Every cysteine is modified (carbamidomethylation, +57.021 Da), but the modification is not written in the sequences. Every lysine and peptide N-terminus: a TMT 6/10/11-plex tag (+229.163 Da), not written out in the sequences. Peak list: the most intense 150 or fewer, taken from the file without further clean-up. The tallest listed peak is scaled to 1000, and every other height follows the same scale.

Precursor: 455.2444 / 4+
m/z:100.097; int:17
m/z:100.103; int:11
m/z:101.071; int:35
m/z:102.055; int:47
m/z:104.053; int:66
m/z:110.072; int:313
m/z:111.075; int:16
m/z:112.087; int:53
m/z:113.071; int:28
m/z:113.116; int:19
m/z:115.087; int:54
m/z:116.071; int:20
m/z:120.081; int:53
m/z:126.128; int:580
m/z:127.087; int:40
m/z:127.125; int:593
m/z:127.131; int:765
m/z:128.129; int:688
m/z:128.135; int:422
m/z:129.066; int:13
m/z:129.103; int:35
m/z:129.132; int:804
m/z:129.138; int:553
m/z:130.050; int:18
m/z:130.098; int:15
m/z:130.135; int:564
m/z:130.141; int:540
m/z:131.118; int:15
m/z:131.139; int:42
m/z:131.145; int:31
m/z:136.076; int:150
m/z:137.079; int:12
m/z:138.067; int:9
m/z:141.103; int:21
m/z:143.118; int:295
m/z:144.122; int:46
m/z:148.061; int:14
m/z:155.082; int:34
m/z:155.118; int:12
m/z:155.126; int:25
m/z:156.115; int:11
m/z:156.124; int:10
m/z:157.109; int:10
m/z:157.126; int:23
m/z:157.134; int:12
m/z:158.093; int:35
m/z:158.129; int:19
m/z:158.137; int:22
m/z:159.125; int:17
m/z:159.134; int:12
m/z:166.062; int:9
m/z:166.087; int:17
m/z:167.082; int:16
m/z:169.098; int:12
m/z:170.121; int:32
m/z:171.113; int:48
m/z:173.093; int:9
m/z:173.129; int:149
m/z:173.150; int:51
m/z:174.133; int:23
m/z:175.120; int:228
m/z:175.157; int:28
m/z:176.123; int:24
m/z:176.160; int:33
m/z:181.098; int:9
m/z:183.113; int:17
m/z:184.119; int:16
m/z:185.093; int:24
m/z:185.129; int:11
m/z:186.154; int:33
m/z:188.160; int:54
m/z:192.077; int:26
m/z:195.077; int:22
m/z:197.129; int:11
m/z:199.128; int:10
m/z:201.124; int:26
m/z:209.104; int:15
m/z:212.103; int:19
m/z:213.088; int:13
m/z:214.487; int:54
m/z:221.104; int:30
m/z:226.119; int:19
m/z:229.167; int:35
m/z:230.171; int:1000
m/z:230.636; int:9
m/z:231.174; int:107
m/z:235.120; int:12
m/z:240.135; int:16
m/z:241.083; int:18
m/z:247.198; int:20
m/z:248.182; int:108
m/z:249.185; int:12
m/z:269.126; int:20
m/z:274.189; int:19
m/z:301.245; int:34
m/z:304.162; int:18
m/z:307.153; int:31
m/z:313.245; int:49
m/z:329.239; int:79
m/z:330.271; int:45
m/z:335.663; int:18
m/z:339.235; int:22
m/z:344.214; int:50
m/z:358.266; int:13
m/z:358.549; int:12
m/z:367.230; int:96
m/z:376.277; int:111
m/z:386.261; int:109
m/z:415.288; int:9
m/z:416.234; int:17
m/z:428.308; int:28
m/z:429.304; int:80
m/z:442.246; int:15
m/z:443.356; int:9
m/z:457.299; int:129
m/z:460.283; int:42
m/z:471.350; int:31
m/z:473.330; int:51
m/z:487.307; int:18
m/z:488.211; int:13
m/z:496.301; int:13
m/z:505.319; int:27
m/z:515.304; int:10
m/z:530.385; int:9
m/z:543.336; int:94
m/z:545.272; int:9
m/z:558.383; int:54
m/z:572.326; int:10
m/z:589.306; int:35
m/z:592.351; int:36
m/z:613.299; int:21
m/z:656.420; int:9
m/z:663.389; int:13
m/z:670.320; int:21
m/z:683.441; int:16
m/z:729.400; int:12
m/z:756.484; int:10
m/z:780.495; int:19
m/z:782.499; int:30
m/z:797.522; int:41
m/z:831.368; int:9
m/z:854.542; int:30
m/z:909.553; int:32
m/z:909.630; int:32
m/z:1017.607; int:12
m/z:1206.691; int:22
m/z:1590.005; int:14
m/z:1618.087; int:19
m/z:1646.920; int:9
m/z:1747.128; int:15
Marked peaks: y1 +R = 175.120; y5 = 797.522; y6 +G = 854.542; y7 +Y = 1017.607; b1 +H = 367.230; b3 +MD = 613.299; b3 2+ = 307.153; b4 +G = 670.320; b4 2+ = 335.663; y1-H2O = 157.109; y1-NH3 = 158.093; y4-NH3 = 683.441; y5-NH3 = 780.495; a1 = 339.235; M immonium = 104.053; H immonium = 110.072; R-NH3 immonium = 112.087; Y immonium = 136.076; whole tag = 230.171; reporter = 126.128; reporter = 127.125; reporter = 127.131; reporter = 128.129; reporter = 128.135; reporter = 129.132; reporter = 129.138; reporter = 130.135; reporter = 130.141; reporter = 131.139; reporter = 131.145; H immonium isotope = 111.075; Y immonium isotope = 137.079; y1 isotope = 176.123; whole tag isotope = 231.174
What it could be:
* HMDGMYGPPAKR (near certain, 99%)
Monoisotopic mass: 1816.9482 Da | Explained intensity: 69% | Backbone bonds with an ion: 7 of 11 | Observed mass: 1816.948 Da

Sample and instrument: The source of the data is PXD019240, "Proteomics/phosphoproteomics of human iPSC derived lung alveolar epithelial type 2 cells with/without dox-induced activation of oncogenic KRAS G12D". The sample is from Homo sapiens. Proteins were proteolysed with trypsin. Source instrument: Q Exactive HF-X. Fragments with a clear isotope pattern were recalculated as singly charged ions.